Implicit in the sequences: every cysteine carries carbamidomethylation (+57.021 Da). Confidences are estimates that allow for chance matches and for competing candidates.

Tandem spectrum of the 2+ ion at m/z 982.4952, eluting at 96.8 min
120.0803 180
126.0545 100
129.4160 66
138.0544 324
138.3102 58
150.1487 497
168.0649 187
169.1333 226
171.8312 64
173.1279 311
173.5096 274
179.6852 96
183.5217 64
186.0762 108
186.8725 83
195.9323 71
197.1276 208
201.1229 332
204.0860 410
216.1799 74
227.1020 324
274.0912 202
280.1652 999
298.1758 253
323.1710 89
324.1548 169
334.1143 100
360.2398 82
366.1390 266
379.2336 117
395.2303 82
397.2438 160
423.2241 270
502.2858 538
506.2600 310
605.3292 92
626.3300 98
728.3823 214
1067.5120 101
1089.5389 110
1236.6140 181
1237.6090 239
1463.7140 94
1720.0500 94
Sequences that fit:
  VPVGCLVSNYFPEPVTVS | 0.90
Modified residues: only the fixed ones
Theoretical neutral mass: 1962.9761 Da
Backbone bonds with an ion: 5 of 17
Protein: Immunoglobulin heavy constant mu (IGHM, H9GZQ9)
Observed mass: 1962.976 Da
Peptide ends: one end was not made by the enzyme
Assignments: 120.0803 imm(F), 169.1333 a2+, 197.1276 b2+, 502.2858 y5+, 626.3300 b6+, 728.3823 y7+, 1089.5389 b10+, 1236.6140 b11+, 1237.6090 b11+ iso1

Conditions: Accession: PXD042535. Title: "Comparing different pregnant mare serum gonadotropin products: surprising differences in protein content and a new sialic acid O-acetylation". The sample was obtained from Equus caballus. The study compares the protein composition and the site-specific N-glycosylation of four commercial pregnant mare serum gonadotropin (equine chorionic gonadotropin) products by proteomics. Each product is one run, analysed for protein identification and glycopeptides. Conditions of this sample: material: pregnant mare serum gonadotropin product; product: company C. The peptides come from proteins digested with trypsin. Acquisition instrument: Q Exactive.